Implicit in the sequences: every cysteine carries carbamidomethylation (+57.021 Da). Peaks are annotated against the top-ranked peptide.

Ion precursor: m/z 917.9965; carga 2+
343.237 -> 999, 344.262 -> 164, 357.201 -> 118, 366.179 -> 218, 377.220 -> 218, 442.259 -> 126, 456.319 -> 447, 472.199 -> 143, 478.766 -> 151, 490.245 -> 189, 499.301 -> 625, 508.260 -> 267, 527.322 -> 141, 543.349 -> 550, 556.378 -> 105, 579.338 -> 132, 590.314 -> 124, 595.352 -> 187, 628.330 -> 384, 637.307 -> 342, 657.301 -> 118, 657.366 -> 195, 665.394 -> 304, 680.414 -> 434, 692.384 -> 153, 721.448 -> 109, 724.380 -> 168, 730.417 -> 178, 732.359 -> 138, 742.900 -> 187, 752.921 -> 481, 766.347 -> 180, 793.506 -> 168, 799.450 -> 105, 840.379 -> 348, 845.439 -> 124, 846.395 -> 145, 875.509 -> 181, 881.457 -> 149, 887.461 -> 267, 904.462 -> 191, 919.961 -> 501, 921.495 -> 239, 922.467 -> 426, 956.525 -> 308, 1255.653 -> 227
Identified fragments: 343.237 y3, 456.319 y4, 543.349 y5, 680.414 y6, 793.506 y7, 377.220 b3, 508.260 b4, 637.307 b5, 766.347 b6, 490.245 b4-18
Putative IDs:
#1 FTKMEEIYLHSLPVK, very strong
Modifications: none
Bonds covered: 9 of 14
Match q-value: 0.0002
Organism: Hordeum vulgare

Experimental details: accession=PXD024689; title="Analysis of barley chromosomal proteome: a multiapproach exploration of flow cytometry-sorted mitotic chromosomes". The sample was prepared from Hordeum vulgare. The study characterises the proteome of barley mitotic metaphase chromosomes purified by flow cytometric sorting, testing several nuclease-assisted protein extraction and peptide fractionation protocols. Enrichment of chromosomal proteins was assessed against the original root-tip homogenate and the chromosome-depleted fraction. Sample conditions: strain: Morex. The proteins had been digested by trypsin. What were the spectra measured on? maXis.